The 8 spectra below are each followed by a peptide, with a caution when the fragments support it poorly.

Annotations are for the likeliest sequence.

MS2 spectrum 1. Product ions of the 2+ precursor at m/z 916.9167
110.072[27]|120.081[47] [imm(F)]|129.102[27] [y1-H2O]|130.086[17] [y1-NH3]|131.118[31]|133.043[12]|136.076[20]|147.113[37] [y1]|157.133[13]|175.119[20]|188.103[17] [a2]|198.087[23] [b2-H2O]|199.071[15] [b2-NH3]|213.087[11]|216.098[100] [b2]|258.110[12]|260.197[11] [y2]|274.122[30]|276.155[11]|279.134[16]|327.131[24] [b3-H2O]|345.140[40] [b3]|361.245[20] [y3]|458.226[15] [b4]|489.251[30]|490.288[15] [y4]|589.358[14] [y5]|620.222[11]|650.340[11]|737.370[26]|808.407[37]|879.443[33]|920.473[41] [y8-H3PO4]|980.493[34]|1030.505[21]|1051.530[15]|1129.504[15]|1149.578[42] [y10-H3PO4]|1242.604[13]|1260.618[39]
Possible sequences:
1. NTELQTQFS[Phospho]DVETLK, probability 0.95
Monoisotopic mass: 1831.8241 Da
Share of listed intensity explained: 51%
Precursor neutral mass: 1831.819 Da
Order not shown by the fragments: N1-T2, Q5-D10

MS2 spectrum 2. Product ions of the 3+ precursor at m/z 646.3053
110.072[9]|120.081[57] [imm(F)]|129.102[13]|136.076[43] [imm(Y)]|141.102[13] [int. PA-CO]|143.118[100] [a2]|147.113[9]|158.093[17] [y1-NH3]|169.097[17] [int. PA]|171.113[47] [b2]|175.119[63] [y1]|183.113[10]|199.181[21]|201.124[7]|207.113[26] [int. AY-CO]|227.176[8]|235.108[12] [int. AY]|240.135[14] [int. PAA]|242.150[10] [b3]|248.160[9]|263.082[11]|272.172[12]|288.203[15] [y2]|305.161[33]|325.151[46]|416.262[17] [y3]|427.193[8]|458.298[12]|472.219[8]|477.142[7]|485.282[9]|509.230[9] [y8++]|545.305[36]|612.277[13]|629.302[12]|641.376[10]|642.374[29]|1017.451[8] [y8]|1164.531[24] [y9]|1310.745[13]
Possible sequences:
1. AVAYEPAAFYADVEQLR + an aluminium ion in place of three protons (+23.958 Da) (site open), probability 0.40
Precursor neutral mass: 1935.894 Da

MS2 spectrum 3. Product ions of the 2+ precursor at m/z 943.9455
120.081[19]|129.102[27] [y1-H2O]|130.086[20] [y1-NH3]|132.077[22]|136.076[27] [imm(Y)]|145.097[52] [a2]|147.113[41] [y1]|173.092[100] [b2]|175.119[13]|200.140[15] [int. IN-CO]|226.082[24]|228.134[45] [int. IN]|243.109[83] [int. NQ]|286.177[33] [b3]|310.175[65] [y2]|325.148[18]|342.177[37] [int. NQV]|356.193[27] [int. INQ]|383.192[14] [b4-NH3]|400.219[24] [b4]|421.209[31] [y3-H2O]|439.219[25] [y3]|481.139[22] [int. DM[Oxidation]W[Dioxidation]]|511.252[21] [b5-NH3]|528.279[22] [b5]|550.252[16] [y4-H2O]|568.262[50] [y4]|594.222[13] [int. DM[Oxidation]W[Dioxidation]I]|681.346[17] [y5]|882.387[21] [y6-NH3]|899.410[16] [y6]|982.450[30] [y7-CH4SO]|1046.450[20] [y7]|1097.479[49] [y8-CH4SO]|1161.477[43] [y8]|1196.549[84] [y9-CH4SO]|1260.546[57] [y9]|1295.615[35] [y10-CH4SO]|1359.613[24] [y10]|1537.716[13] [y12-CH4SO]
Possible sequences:
1. TAINQVVDM[Oxidation]W[Dioxidation]IEEYK, probability 0.90
Monoisotopic mass: 1885.8768 Da
Share of listed intensity explained: 93%
Precursor neutral mass: 1885.876 Da
Order not shown by the fragments: T1-A2

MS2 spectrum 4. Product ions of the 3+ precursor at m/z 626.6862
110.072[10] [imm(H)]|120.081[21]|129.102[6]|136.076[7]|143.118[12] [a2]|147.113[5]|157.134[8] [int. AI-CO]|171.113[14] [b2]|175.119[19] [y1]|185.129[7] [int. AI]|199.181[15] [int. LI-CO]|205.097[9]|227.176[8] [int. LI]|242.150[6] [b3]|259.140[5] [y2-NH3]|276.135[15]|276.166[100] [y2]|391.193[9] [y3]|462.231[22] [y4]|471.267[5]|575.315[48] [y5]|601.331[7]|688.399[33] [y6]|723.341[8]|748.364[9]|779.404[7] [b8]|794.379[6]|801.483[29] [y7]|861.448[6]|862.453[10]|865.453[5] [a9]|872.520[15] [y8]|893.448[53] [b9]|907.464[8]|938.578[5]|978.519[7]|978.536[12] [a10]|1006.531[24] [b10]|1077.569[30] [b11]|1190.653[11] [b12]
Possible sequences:
1. VAAITHAN[Deamidated]NIALIIADTR, probability 0.85
2. VAAITHANN[Deamidated]IALIIADTR, probability 0.05
These differ only in where the modification sits.
Monoisotopic mass: 1877.0371 Da
Share of listed intensity explained: 79%
Precursor neutral mass: 1877.037 Da
Order not shown by the fragments: V1-A2, I4-N8

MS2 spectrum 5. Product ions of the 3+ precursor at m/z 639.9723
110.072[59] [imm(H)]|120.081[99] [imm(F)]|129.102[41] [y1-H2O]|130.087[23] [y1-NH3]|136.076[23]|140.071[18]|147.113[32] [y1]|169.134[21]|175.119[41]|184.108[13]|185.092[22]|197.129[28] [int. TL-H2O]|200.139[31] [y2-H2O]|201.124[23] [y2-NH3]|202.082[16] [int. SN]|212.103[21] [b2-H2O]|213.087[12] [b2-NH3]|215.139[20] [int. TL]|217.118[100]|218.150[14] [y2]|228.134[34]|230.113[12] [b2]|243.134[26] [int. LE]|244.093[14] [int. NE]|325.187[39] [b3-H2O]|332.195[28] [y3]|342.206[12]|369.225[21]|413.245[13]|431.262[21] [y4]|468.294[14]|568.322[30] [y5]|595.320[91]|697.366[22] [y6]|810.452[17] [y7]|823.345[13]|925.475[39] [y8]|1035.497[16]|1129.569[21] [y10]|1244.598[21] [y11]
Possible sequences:
1. QTLSNEDGFDLEHVNAK isolated at M+1, probability 0.99
Monoisotopic mass: 1915.8912 Da
Share of listed intensity explained: 61%
Precursor neutral mass: 1916.895 Da (M+1 peak)
Order not shown by the fragments: Q1-T2, L3-E6, G8-F9

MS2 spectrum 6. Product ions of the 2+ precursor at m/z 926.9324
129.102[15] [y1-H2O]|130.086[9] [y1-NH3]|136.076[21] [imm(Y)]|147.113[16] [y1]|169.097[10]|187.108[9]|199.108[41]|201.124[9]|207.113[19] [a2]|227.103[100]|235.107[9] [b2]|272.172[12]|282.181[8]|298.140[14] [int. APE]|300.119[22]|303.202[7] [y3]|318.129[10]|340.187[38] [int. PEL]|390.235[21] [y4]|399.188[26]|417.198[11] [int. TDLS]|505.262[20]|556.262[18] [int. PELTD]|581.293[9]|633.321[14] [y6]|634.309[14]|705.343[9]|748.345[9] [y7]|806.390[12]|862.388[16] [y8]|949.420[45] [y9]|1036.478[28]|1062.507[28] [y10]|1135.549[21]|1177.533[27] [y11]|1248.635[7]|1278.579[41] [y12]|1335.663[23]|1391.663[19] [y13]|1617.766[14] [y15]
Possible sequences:
1. YAPELTDLSNDNESGVK isolated at M+1, probability 0.99
Monoisotopic mass: 1850.8534 Da
Share of listed intensity explained: 51%
Precursor neutral mass: 1851.850 Da (M+1 peak)
Order not shown by the fragments: Y1-A2, P3-E4, N12-E13, G15-V16

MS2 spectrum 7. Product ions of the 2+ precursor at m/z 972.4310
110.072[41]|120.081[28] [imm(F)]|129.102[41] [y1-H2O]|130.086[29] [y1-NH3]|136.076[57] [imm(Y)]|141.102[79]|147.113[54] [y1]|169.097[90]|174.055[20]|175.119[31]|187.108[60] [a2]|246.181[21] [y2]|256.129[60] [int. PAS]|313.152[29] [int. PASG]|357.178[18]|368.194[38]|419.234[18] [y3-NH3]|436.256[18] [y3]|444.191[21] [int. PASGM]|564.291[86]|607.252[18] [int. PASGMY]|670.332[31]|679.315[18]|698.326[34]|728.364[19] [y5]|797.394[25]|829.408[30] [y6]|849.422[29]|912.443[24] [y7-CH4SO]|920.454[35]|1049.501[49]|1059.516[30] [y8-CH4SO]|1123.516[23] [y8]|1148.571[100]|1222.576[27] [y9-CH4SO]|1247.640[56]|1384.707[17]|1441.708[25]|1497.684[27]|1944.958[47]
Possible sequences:
1. DVPASGMYFM[Oxidation]TYEW[Trp->Kynurenin]VK, probability 0.40
Precursor neutral mass: 1942.847 Da

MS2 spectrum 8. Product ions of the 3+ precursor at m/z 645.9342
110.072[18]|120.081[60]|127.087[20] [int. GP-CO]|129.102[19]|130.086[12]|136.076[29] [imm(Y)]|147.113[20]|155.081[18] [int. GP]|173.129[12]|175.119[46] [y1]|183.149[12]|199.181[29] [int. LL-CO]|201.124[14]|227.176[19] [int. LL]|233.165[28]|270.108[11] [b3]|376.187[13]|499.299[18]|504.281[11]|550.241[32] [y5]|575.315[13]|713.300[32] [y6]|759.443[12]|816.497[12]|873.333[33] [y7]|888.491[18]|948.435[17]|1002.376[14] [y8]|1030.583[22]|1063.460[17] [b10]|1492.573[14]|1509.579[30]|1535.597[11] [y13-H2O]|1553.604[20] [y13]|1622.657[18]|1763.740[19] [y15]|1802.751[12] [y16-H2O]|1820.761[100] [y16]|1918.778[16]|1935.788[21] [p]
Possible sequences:
1. DGPLGETLLEC[Carbamidomethyl]YSC[Carbamidomethyl]GAR with a calcium ion in place of two protons (+37.947 Da); the site is not settled, probability 0.90
Precursor neutral mass: 1934.781 Da

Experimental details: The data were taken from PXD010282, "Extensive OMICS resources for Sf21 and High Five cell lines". The study covers Spodoptera frugiperda and Trichoplusia ni. The peptides result from digestion with trypsin. Where isotope peaks gave a fragment's charge, it was converted to its singly charged m/z.